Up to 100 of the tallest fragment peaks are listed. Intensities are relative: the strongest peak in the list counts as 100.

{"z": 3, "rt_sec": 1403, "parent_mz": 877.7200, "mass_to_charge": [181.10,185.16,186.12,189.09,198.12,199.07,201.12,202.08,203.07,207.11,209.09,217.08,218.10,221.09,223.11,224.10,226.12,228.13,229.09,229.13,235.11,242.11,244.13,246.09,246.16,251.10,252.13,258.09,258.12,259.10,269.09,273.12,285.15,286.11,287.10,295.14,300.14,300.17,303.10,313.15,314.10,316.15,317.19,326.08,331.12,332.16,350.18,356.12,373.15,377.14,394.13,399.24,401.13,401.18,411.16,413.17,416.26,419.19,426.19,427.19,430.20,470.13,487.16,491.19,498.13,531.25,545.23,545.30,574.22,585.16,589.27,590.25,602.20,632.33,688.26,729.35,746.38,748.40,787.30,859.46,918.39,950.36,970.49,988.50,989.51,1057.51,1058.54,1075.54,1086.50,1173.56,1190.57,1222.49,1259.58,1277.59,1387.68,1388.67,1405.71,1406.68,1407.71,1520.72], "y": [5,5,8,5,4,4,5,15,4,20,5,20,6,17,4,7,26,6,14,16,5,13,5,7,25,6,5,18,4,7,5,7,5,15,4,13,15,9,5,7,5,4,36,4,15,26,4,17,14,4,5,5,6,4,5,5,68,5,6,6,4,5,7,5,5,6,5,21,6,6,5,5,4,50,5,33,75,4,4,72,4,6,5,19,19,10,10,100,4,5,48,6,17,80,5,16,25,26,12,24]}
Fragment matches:
246.16  y2 +AR
317.19  y3 +A
416.26  y4 +V
545.30  y5 +E
632.33  y6 +S
746.38  y7 +N
859.46  y8 +L
988.50  y9 +E
1075.54  y10 +S
1190.57  y11 +D
1277.59  y12 +S
1520.72  y14 +DK
229.13  y2-NH3
300.17  y3-NH3
399.24  y4-NH3
729.35  y7-NH3
970.49  y9-H2O
1259.58  y12-H2O
1387.68  y13-H2O
1388.67  y13-NH3
258.09  b3-H2O
189.09  int. SE-CO
199.07  int. SE-H2O
202.08  int. NS
203.07  int. SD
207.11  int. AY-CO
217.08  int. SE
218.10  int. NM-CO
223.11  int. YS-CO
228.13  int. LN
229.09  int. NN
235.11  int. AY
244.13  int. DK
246.09  int. NM
251.10  int. YS
259.10  int. SGN
286.11  int. GNN
300.14  int. MPA
316.15  int. SEV
331.12  int. NSE
332.16  int. PAY
373.15  int. SGNN
419.19  int. PAYS
989.51  y9 13C
Possible peptides:
1. GSMPAYSGNNMDKSDSELNSEVAAR via the M+1 peak, 90%
Chemical formula: C105H168N32O43S2
Share of listed intensity explained: 71%
Source protein: Plasma membrane ascorbate-dependent reductase CYBRD1 (CYBRD1, Q53TN4)
Neutral mass: 2630.138 Da (M+1 peak)
Residues the ladder does not order: G1-M11, D12-K13, A24-R25

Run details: Species sampled: Homo sapiens. Conditions of this sample: material: urinary exosomes. Cleavage enzyme: trypsin. MS/MS fragmentation: HCD.